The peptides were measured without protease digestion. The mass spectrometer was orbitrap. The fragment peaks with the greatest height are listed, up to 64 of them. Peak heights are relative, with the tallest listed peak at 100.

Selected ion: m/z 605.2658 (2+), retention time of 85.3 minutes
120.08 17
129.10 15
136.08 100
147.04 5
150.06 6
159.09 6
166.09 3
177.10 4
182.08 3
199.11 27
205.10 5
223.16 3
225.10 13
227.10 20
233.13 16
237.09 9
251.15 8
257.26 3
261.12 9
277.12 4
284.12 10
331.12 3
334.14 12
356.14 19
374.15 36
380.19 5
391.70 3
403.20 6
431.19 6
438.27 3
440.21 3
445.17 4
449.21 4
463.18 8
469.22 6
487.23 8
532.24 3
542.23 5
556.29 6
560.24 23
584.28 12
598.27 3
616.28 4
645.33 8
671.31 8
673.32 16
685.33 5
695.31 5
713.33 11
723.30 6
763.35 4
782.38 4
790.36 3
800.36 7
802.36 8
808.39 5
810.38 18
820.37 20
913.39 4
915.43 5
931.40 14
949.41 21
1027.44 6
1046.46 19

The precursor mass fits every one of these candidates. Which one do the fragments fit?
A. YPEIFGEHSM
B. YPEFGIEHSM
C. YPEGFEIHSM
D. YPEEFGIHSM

Best fit: C

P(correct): 0.99
Matched peaks:
  120.08 F immonium
  136.08 Y immonium
  150.06 y1+
  177.10 internal GF-CO
  199.11 internal PE-CO
  205.10 internal GF
  223.16 internal IH-CO
  225.10 internal HS
  227.10 internal PE
  233.13 a2+
  237.09 y2+
  251.15 internal IH
  261.12 b2+
  277.12 internal FE
  284.12 internal PEG
  334.14 internal EGF
  356.14 y3-H2O+
  374.15 y3+
  380.19 internal EIH
  431.19 internal PEGF
  463.18 internal EGFE
  469.22 y4-H2O+
  487.23 y4+
  560.24 internal PEGFE
  598.27 y5-H2O+
  616.28 y5+
  673.32 internal PEGFEI
  723.30 b6+
  763.35 y6+
  802.36 y7-H2O+
  820.37 y7+
  931.40 y8-H2O+
  949.41 y8+
  1046.46 y9+